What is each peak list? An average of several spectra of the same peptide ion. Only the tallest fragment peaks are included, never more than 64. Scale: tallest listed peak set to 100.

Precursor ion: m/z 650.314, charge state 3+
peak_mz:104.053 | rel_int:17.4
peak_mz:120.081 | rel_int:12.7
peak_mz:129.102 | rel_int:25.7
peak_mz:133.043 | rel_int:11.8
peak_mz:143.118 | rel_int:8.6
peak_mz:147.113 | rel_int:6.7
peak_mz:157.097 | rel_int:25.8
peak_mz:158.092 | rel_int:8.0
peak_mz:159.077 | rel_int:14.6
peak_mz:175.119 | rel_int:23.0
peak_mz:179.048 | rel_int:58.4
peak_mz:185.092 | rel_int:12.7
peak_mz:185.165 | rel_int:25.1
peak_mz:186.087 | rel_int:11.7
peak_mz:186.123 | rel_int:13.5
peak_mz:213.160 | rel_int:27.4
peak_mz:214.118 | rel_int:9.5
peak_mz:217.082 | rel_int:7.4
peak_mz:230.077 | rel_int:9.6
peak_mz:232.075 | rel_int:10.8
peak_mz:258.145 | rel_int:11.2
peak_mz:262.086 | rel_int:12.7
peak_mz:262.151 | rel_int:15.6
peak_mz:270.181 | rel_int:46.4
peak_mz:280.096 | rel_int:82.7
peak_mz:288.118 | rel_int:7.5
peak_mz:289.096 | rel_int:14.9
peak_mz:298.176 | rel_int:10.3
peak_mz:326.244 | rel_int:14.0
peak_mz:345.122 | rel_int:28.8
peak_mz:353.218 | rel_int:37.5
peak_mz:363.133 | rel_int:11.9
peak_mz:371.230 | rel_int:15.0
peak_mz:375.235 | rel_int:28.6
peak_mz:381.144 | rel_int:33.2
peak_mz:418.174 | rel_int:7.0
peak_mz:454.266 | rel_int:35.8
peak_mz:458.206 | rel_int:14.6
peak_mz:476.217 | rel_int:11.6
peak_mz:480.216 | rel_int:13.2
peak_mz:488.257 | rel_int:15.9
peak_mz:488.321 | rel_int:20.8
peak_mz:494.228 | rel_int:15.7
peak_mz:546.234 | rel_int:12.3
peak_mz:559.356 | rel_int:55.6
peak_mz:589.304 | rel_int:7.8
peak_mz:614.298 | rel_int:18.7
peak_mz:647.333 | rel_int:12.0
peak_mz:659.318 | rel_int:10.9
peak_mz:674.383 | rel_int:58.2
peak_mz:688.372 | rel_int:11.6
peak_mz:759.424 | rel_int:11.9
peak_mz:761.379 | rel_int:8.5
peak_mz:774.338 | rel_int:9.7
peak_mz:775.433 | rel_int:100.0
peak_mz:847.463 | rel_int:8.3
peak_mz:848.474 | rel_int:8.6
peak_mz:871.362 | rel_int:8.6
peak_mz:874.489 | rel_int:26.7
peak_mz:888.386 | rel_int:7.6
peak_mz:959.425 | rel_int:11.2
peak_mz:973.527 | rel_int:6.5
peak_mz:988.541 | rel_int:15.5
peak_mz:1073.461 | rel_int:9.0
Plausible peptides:
- TGVC[Carbamidomethyl]QLDN[Deamidated]AN[Deamidated]VTDAILSR (firm)
Modified residues: carbamidomethylation on C4, deamidation on N8 and deamidation on N10
Chemical formula: C79H133N23O32S
Bond coverage: 13 of 17
Protein's organism: Escherichia coli
Stretches of unproven order: T1-G2, N8-V11
Annotated peaks:
175.119 → y1
262.151 → y2
375.235 → y3
488.321 → y4
559.356 → y5
674.383 → y6
775.433 → y7
159.077 → b2
258.145 → b3
418.174 → b4
546.234 → b5
659.318 → b6
774.338 → b7
158.092 → y1-NH3
871.362 → b8-H2O
288.118 → internal TDA
133.043 → immonium C(cam)

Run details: The sample was prepared from Escherichia coli. The fragments were produced by HCD.